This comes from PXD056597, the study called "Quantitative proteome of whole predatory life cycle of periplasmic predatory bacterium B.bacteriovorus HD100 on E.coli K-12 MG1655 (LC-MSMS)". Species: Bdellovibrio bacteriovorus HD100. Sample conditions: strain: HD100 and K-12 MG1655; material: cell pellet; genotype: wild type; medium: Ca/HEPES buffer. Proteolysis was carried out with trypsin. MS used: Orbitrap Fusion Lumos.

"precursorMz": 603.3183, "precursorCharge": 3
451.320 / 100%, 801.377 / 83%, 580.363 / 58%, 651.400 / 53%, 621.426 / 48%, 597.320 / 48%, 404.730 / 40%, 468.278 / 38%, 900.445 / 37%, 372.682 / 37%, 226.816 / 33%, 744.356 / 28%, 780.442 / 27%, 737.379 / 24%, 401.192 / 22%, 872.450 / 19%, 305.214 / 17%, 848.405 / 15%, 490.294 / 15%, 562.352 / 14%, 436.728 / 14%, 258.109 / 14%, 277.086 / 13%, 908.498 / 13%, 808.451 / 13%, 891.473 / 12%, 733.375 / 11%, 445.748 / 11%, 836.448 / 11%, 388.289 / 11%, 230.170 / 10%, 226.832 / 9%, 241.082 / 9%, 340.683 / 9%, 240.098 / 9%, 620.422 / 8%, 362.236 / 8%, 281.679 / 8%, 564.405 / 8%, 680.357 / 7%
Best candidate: (+304.21)-YEM(+15.99)GVQEAEK(+304.21)
Confidence: 99%
Monoisotopic mass: 1806.9319 Da
Share of listed intensity explained: 67%
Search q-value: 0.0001
Precursor neutral mass: 1806.933 Da
Order not fixed by the main ion series: none
Peaks accounted for:
ion	m/z
y(1)	451.320
y(2)	580.363
y(3)	651.400
y(4)	780.442
y(5)	908.498
b(1)	468.278
b(2)	597.320
b(3)	744.356
b(4)	801.377
b(5)	900.445
y(2)-H2O	562.352
y(2)-H2O(2+)	281.679
y(5)-NH3	891.473
y(5)-H2O(2+)	445.748
b(3)-CH4SO	680.357
b(4)-CH4SO	737.379
b(5)-CH4SO	836.448
a(5)	872.450
internal QE-H2O	240.098
internal QE	258.109
internal EM(+15.99)	277.086
intact tag	305.214